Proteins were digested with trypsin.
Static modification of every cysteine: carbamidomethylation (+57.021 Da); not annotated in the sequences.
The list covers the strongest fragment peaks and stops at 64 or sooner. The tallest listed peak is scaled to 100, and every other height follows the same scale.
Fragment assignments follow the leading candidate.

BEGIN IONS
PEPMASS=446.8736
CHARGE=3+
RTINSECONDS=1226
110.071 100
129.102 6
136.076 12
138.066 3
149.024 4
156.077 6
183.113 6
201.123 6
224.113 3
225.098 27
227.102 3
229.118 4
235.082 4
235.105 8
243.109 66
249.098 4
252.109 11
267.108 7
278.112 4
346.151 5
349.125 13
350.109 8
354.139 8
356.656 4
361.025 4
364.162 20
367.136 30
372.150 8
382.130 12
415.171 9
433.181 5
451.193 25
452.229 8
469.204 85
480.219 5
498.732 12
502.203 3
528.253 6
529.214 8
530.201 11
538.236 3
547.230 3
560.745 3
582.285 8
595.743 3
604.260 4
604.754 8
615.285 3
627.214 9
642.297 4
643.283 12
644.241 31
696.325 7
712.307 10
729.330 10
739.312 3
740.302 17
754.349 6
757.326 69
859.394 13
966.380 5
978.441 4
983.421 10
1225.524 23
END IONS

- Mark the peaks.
  y2 +HS: 243.109
y3 +E: 372.150
y4 +P: 469.204
y4²⁺: 235.105
y5 +I: 582.285
y6 +N: 696.325
y7 +Y: 859.394
y8²⁺ +H: 498.732
y10 +DN: 1225.524
b2 +ID: 229.118
b4 +NH: 480.219
b5 +Y: 643.283
b6 +N: 757.326
y2-H2O: 225.098
y3-H2O: 354.139
y4-H2O: 451.193
y8-H2O: 978.441
y10-H2O²⁺: 604.260
y10-NH3²⁺: 604.754
b6-H2O: 739.312
b6-NH3: 740.302
a2: 201.123
a5: 615.285
a6: 729.330
int. NH-CO: 224.113
int. PE: 227.102
int. EH-H2O: 249.098
int. NH: 252.109
int. EH: 267.108
int. YN: 278.112
int. PEH-H2O: 346.151
int. PEH: 364.162
int. DNH: 367.136
int. NHY: 415.171
int. HYNI: 528.253
int. NHYN: 529.214
int. DNHY: 530.201
immonium H: 110.071
immonium Y: 136.076

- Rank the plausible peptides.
  IDNHYNIPEHS, almost certain